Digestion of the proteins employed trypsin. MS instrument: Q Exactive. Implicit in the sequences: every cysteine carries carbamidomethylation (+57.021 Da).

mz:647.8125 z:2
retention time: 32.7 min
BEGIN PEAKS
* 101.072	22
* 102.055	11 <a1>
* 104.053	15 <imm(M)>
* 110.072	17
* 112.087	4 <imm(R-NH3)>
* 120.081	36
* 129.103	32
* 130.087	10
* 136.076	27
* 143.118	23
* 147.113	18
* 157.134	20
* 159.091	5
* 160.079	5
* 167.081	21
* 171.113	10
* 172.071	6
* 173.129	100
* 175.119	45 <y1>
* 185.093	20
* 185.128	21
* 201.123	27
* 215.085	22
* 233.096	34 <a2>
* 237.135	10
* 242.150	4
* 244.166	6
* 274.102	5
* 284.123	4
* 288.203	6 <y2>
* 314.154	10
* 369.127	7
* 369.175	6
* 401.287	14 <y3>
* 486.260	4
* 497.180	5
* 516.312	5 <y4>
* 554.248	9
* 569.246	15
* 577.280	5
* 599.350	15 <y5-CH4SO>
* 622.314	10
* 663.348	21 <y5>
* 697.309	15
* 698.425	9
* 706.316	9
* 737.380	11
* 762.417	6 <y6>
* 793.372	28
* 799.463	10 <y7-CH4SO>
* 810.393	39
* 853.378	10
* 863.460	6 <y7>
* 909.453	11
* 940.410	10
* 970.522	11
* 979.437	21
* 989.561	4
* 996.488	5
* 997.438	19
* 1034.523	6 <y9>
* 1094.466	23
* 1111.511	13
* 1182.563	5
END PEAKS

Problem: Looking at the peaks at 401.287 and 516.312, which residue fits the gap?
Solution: The gap is 115.025, which matches aspartate (D), residue mass 115.027.

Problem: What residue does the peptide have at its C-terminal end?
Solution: Residue: arginine (R).

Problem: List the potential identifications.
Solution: {"EMGNTVM(ox)DIIR": "99%"}

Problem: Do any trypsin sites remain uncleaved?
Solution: No missed cleavages.

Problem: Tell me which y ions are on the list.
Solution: y1, y2, y3, y4, y5, y6, y7 and y9.